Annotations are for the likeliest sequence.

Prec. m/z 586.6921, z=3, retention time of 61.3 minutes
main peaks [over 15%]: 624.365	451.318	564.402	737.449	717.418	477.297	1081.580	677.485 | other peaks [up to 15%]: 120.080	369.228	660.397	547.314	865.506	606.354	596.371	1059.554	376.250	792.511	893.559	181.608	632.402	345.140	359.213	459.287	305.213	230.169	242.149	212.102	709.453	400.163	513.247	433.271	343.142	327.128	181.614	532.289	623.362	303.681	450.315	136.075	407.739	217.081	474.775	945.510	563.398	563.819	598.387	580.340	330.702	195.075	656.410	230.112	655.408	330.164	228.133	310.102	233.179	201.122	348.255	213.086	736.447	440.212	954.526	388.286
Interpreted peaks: y1 (451.318), y2 (564.402), y3 (677.485), y4 (792.511), y5 (893.559), b1 (376.250), b2 (477.297), b3 (624.365), b4 (737.449), b5 (865.506), b7 (1081.580), b2-H2O (459.287), b3-H2O (606.354), a1 (348.255), a3 (596.371), a4 (709.453), int(QT-H2O) (212.102), int(TD) (217.081), int(QT) (230.112), int(LQ) (242.149), int(QTD-H2O) (327.128), int(TDL) (330.164), int(QTD) (345.140), immonium F (120.080), intact tag (305.213)
What it could be:
  [TMTpro]-ATFLQTDLLK[TMTpro], probability 99%
Modifications: a TMTpro tag on the N-terminus and a TMTpro tag on K10; Calculated monoisotopic mass: 1757.0584 Da; Share of listed intensity explained: 69%; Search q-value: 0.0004; Source protein: Zinc finger ZZ-type and EF-hand domain-containing protein 1 (ZZEF1, O43149); Residues: 2373-2382; Observed mass: 1757.054 Da

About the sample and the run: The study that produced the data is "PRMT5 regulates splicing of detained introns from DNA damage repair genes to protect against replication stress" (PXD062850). Sample source (organism): Homo sapiens. Experimental condition: material: Merkel cell carcinoma cells. Protease used: trypsin. Measured on Orbitrap Eclipse (HCD).